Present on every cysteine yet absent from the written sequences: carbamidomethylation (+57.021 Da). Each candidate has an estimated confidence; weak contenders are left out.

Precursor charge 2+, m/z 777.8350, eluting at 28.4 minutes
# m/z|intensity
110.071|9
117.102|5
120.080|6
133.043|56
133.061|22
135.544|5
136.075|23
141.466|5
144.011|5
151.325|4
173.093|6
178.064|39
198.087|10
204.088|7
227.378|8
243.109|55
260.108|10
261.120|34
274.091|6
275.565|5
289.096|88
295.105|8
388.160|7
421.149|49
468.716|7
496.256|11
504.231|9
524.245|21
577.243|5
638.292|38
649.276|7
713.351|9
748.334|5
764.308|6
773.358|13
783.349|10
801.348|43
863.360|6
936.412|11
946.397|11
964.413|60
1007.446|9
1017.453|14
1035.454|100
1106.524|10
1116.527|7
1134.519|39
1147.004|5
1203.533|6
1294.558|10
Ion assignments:
- imm. H, 110.071
- imm. C(cam), 133.043
- y1, 133.061
- imm. Y, 136.075
- b2, 173.093
- y2-H2O, 243.109
- VC internal, 260.108
- y2, 261.120
- CQ internal, 289.096
- y3, 421.149
- b5, 524.245
- b6, 638.292
- a7, 773.358
- b7-H2O, 783.349
- b7, 801.348
- b8-H2O, 946.397
- b8, 964.413
- b9-H2O, 1017.453
- b9, 1035.454
- a10, 1106.524
- b10-H2O, 1116.527
- b10, 1134.519
- b11, 1294.558
Proposed peptides: {"ATVDHNYYAVCQN": "99%"}
Calculated mass: 1553.6569 Da | Matched intensity: 77% | Bonds covered: 9 of 12 | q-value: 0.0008 | Taxon: Homo sapiens | Termini: one end was not made by the enzyme | Stretches of unproven order: A1-T2, V3-H5

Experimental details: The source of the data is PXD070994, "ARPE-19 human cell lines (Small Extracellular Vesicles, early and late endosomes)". organism=Homo sapiens. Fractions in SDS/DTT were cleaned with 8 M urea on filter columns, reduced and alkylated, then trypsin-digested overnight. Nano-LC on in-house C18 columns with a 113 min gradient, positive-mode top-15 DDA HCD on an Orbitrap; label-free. Digest: trypsin. The spectra were recorded on Q Exactive HF.